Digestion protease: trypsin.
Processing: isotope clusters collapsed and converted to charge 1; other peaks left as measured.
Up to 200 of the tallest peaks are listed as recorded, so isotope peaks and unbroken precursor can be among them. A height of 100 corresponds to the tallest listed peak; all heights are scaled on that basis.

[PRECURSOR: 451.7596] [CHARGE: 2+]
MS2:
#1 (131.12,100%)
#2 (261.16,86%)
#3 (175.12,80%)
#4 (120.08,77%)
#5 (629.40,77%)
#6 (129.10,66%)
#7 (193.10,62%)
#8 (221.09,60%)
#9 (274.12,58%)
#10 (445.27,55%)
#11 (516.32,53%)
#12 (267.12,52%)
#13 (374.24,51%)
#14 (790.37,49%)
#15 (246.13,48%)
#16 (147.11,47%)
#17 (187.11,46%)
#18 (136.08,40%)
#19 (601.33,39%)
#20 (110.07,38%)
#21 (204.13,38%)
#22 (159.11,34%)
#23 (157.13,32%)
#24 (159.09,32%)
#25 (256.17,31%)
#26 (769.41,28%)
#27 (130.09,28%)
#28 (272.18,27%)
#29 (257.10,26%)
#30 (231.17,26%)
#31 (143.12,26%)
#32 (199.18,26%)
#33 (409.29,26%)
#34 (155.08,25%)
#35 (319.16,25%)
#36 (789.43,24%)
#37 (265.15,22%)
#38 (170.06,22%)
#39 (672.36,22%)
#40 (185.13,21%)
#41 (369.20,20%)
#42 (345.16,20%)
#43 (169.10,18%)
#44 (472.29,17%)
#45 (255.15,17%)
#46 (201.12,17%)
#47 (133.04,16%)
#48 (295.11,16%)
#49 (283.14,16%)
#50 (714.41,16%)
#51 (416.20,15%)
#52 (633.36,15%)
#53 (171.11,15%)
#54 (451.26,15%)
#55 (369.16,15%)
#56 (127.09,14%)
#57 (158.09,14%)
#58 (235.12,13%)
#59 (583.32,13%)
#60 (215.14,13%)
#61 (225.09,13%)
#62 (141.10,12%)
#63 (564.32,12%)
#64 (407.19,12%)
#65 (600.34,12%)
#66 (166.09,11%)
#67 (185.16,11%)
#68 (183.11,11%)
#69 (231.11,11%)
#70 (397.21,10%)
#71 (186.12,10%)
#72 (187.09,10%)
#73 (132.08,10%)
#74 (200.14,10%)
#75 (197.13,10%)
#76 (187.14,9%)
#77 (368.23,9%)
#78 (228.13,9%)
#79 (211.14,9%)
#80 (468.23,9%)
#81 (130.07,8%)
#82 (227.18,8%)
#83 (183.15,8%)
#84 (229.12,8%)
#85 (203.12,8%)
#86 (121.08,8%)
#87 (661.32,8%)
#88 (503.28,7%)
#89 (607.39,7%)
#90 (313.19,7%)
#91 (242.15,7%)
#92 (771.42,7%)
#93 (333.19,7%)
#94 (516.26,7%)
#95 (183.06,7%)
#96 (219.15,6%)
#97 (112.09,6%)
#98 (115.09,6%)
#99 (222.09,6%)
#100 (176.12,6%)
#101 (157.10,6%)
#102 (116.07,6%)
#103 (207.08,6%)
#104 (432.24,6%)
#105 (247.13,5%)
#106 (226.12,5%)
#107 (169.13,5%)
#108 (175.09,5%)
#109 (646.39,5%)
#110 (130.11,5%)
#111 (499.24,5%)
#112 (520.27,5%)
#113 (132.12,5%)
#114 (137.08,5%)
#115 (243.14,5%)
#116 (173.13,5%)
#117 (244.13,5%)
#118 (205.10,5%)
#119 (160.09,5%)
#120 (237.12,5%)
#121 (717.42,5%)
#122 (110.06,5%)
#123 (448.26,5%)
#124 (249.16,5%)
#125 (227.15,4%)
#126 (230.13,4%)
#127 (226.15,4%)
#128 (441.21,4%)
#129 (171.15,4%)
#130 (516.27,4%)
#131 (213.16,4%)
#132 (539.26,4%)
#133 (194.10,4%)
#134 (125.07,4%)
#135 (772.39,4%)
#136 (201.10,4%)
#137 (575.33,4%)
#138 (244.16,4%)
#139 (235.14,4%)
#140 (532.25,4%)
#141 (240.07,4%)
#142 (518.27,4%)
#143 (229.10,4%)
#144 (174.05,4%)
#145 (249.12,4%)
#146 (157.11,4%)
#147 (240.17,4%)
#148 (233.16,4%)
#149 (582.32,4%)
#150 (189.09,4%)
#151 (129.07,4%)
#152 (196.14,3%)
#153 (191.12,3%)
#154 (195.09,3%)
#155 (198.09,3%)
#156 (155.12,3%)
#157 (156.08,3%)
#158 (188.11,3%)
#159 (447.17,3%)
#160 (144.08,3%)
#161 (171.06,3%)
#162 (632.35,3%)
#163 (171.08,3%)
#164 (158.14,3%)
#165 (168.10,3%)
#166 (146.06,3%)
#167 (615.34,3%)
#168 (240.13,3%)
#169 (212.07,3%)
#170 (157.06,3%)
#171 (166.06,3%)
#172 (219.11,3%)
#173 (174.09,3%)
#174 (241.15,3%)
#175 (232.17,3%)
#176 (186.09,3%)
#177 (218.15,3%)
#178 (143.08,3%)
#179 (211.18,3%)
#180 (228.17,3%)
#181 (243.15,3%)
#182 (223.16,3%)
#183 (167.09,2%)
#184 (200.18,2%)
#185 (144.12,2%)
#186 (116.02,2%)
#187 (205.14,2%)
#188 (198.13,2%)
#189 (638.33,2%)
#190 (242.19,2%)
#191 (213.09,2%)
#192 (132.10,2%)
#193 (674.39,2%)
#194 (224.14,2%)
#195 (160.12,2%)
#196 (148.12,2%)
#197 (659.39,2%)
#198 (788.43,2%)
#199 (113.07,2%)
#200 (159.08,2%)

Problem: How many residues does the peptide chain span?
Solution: Residues: 9.

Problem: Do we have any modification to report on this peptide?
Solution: Yes, it is modified: carbamidomethylation on C2.

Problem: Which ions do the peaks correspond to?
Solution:
147.11	y1
204.13	y2
261.16	y3
374.24	y4
445.27	y5
629.40	y7
789.43	y8
274.12	b2
129.10	y1-H2O
130.09	y1-NH3
186.12	y2-H2O
187.11	y2-NH3
244.13	y3-NH3
246.13	a2
228.13	internal LGG
242.15	internal ALG
256.17	internal LAA
313.19	internal AALG
345.16	internal C[+57.0215]LA
416.20	internal C[+57.0215]LAA
133.04	immonium C(cam)
130.11	y1-H2O M+1
148.12	y1 M+1
188.11	y2-NH3 M+1
205.14	y2 M+1
247.13	a2 M+1

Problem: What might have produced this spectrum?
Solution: LC[+57.0215]LAALGGK
Match probability: 99%
Other candidates: none in contention

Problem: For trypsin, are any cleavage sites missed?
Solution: Missed sites: 0.

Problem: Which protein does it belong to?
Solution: 26S proteasome non-ATPase regulatory subunit 5 (LOC118281667, A0A9R0DK87, Spodoptera frugiperda), residues 326 to 334; number of other genes with the same peptide: 1.

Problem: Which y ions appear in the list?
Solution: y1, y2, y3, y4, y5, y7 and y8.